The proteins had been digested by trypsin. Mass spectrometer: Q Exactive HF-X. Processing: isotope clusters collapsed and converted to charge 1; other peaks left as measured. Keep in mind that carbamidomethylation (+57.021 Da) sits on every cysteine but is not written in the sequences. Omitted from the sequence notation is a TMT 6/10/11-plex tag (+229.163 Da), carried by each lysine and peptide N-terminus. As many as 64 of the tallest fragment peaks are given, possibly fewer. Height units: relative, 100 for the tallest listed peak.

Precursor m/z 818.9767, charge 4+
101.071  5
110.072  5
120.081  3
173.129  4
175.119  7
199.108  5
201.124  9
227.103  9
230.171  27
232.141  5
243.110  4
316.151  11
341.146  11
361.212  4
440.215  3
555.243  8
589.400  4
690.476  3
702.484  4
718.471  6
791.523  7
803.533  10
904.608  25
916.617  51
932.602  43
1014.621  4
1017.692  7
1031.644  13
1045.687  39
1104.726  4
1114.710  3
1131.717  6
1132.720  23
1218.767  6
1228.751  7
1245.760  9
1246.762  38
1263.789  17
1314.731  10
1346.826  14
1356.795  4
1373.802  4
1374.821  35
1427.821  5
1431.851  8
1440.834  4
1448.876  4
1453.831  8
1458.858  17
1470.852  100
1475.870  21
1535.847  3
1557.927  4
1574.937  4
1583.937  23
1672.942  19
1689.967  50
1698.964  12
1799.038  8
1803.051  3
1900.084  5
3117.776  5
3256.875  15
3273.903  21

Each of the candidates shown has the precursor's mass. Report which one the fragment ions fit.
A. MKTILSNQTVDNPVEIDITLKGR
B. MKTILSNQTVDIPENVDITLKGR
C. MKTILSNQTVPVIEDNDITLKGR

The answer is B, MKTILSNQTVDIPENVDITLKGR. b and y ions matched to peaks: 19 for A, 22 for B and 17 for C.

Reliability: confident, 99%
Fragment matches: 101.071 (imm Q) | 173.129 (internal-LS-CO) | 175.119 (y1+) | 199.108 (internal-PE-CO) | 201.124 (internal-LS) | 227.103 (internal-PE) | 230.171 (whole tag) | 232.141 (y2+) | 243.110 (internal-NQ) | 316.151 (internal-TVD) | 341.146 (internal-PEN) | 361.212 (b1+) | 440.215 (internal-PENV) | 555.243 (internal-PENVD) | 589.400 (y3+) | 690.476 (a2+) | 702.484 (y4+) | 718.471 (b2+) | 791.523 (a3+) | 803.533 (y5+) | 904.608 (a4+) | 916.617 (y6+) | 932.602 (b4+) | 1014.621 (y7-NH3+) | 1017.692 (a5+) | 1031.644 (y7+) | 1045.687 (b5+) | 1104.726 (a6+) | 1114.710 (b6-H2O+) | 1132.720 (b6+) | 1218.767 (a7+) | 1228.751 (b7-H2O+) | 1246.762 (b7+) | 1346.826 (a8+) | 1373.802 (y10+) | 1374.821 (b8+) | 1453.831 (y11-NH3+) | 1470.852 (y11+) | 1475.870 (b9+) | 1574.937 (b10+) | 1583.937 (y12+) | 1672.942 (b11-NH3+) | 1689.967 (b11+) | 1698.964 (y13+) | 1803.051 (b12+)